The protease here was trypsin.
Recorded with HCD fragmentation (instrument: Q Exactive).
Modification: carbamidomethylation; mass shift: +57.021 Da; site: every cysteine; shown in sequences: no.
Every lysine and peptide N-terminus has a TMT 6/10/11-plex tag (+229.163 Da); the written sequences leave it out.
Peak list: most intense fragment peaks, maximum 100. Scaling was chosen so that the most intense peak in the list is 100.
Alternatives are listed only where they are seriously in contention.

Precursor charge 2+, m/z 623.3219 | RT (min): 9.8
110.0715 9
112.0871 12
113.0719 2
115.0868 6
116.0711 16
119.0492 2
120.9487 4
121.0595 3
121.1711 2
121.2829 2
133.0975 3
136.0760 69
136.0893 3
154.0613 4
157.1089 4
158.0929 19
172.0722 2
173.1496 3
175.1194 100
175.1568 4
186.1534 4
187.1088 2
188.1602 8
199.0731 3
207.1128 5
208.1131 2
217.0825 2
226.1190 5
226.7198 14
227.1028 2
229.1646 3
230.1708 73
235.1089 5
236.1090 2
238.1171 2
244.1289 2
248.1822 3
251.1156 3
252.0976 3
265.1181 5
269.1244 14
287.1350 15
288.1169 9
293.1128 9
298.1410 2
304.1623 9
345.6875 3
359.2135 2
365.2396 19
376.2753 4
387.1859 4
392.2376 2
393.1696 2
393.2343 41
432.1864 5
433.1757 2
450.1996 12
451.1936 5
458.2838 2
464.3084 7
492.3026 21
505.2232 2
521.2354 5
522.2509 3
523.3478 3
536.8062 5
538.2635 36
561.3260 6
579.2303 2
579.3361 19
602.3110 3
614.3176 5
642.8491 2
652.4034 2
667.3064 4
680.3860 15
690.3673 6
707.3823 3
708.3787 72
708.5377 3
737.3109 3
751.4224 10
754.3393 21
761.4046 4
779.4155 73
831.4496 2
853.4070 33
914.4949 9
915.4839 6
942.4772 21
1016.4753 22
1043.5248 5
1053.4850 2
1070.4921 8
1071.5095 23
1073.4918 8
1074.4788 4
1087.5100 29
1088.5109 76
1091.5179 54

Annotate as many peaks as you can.
112.0871: imm. R-NH3
136.0760: imm. Y
157.1089: y1-H2O
158.0929: y1-NH3
175.1194: y1
187.1088: internal VS
199.0731: internal SE-H2O
207.1128: internal AY-CO
208.1131: internal AY-CO isotope
217.0825: internal SE
230.1708: cleaved tag
235.1089: internal AY
236.1090: internal AY isotope
265.1181: internal YE-CO
287.1350: y2-NH3
288.1169: internal SEA
293.1128: internal YE
304.1623: y2
365.2396: a1
387.1859: internal VSEA
393.2343: b1
450.1996: y3-NH3
464.3084: a2
492.3026: b2
521.2354: y4-NH3
538.2635: y4
561.3260: b3-H2O
579.3361: b3
614.3176: precursor-H2O++
667.3064: y5
680.3860: a4
690.3673: b4-H2O
708.3787: b4
737.3109: y6-NH3
751.4224: a5
754.3393: y6
761.4046: b5-H2O
779.4155: b5
853.4070: y7
914.4949: a6
915.4839: a6 isotope
942.4772: b6

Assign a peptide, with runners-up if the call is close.
YVSEAYER
P(correct): 0.90

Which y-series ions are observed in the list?
y1, y2, y4, y5, y6 and y7.

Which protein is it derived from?
Protein STRICTOSIDINE SYNTHASE-LIKE 9 (SSL9, Q9M1J6), residues 342 to 349 (shared; other genes: 1).

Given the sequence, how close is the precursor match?
With a calculated m/z of 623.3193, the error comes to +4.2 ppm.